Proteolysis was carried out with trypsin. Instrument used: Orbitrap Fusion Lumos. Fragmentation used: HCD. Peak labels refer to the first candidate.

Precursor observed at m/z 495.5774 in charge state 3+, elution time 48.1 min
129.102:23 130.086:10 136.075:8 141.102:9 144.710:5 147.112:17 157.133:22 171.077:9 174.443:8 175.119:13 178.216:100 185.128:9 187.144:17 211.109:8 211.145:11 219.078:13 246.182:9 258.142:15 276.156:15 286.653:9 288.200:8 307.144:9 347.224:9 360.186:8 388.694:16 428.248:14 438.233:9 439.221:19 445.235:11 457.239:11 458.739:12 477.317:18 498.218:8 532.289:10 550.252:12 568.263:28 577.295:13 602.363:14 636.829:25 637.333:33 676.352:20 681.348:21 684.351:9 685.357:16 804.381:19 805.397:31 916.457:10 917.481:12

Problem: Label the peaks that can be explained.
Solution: 129.102 y1-H2O, 130.086 y1-NH3, 136.075 immonium Y, 147.112 y1, 211.109 y3-H2O++, 276.156 y2, 439.221 y3, 550.252 y4-H2O, 568.263 y4, 681.348 y5, 804.381 b6

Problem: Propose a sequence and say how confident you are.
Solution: HK[GG]GYGFIEYEK, firm, 99%

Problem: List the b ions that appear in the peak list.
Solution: b6.

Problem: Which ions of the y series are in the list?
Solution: y1, y2, y3, y4 and y5.

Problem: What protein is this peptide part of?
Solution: Poly(U)-binding-splicing factor PUF60 (PUF60, Q9UHX1), residues 266 to 276.

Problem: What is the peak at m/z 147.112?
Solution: Peak at m/z 147.112, assigned y1: the last residue (K), charge 1+.